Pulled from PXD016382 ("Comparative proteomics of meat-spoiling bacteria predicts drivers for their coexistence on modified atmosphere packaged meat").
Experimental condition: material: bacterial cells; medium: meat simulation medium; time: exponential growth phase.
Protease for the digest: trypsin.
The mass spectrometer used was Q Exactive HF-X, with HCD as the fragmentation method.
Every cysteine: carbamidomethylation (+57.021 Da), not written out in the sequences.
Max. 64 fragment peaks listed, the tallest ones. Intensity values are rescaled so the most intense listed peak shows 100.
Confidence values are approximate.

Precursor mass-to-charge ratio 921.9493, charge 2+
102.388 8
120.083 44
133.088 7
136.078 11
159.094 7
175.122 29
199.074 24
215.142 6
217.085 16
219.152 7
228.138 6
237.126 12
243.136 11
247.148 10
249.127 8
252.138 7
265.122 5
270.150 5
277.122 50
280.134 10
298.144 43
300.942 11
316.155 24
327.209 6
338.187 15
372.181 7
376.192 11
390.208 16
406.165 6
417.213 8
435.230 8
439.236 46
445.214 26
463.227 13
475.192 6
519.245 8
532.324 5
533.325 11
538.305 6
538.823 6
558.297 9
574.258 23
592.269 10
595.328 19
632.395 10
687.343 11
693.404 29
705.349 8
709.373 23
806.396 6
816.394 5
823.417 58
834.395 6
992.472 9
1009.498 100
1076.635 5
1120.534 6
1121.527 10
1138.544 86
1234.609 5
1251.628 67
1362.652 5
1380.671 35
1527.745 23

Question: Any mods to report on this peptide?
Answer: The answer is no.

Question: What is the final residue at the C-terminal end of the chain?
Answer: Arginine, symbol R.

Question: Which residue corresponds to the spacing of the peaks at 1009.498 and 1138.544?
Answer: Gap 129.046: glutamate (E), residue mass 129.043.

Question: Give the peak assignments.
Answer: y1 175.122, y2 338.187, y3 439.236, y4 538.305, y5 595.328, y6 709.373, y7 823.417, y8 1009.498, y9 1138.544, y10 1251.628, y11 1380.671, y12 1527.745, b2 217.085, b3 316.155, b4 463.227, b5 592.269, b6 705.349, b7 834.395, y7-NH3 806.396, y8-NH3 992.472, y9-H2O 1120.534, y9-NH3 1121.527, y10-NH3 1234.609, y11-H2O 1362.652, b2-H2O 199.074, b3-H2O 298.144, b4-H2O 445.214, b5-H2O 574.258, b6-H2O 687.343, b7-H2O 816.394, a4 435.230, internal EL-CO 215.142, internal VF-CO 219.152, internal TY-CO 237.126, internal EL 243.136, internal VF 247.148, internal FE-CO 249.127, internal TY 265.122, internal FE 277.122, internal ELE 372.181, internal VFE 376.192, internal FEL 390.208, imm. F 120.083, imm. Y 136.078, imm. W 159.094

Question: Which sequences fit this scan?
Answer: ESVFELEWNNGVTYR
Estimated confidence: confident, 99%

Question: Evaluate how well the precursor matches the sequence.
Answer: Computed m/z 921.9365, giving +13.9 ppm error.

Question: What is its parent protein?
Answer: Glycine--tRNA ligase alpha subunit (glyQ, A0A1D2K7X4, Brochothrix thermosphacta), residues 172 to 186.